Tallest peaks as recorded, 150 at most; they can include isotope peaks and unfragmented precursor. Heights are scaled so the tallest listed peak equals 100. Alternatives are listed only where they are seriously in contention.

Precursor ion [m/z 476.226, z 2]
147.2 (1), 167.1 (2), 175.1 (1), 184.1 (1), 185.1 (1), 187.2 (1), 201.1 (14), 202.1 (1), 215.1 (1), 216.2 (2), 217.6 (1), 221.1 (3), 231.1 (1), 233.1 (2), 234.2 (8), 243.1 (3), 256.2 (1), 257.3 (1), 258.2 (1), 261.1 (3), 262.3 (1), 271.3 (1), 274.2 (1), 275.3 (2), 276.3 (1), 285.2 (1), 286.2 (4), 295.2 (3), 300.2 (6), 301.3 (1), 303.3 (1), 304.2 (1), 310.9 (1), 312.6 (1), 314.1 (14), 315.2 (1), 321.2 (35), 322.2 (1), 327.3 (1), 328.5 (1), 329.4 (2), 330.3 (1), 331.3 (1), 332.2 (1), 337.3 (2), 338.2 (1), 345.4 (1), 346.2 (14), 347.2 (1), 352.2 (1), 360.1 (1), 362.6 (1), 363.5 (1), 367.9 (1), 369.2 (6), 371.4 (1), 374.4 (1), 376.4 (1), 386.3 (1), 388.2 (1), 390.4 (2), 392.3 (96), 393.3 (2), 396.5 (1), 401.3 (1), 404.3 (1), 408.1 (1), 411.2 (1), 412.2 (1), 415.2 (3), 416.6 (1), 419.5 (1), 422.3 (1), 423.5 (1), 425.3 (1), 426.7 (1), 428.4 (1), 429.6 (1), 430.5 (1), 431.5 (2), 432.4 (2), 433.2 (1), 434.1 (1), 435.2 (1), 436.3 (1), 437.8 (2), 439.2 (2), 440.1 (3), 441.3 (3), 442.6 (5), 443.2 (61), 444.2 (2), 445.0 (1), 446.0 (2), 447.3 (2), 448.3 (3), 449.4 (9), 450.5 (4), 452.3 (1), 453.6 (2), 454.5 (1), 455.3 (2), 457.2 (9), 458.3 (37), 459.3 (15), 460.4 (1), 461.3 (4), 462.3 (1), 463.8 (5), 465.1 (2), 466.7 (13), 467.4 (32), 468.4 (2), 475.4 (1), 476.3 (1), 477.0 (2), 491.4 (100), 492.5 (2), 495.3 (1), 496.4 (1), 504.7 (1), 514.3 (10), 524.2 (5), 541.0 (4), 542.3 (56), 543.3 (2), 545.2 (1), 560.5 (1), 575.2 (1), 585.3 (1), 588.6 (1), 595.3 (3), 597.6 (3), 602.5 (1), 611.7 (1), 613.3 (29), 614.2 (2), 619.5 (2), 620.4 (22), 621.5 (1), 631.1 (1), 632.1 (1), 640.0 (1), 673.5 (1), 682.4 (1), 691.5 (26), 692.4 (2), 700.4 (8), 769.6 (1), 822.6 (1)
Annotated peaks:
ion	m/z
y2	234.2
b2-H2O	243.1
b2	261.1
b3-H2O	314.1
y3	321.2
y7^2	346.2
y4	392.3
y4 M+1	393.3
b4-H2O	443.2
b4-H2O M+1	444.2
b4	461.3
b4 M+1	462.3
p-H2O^2	467.4
y5	491.4
y5 M+1	492.5
b5-H2O	542.3
b5-H2O M+1	543.3
b6-H2O	613.3
b6-H2O M+1	614.2
y6	620.4
y6 M+1	621.5
y7	691.5
y7 M+1	692.4
b7-H2O	700.4
Potential peptides:
  EMAEVASSK, 99%
Modified residues: none
Theoretical neutral mass: 950.4379 Da
Bond coverage: 6 of 8
Protein: Arabinogalactan oligomer / maltooligosaccharide transport system substrate-binding protein (SAMN02745229_03142, A0A1M6BE07)
Neutral mass: 950.437 Da
Order not fixed by the main ion series: E1-M2, S8-K9

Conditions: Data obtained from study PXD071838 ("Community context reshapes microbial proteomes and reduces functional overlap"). Proteolytic enzyme: trypsin. Which fragmentation method? CID. Low-resolution MS/MS; allow 0.5 m/z on fragment masses.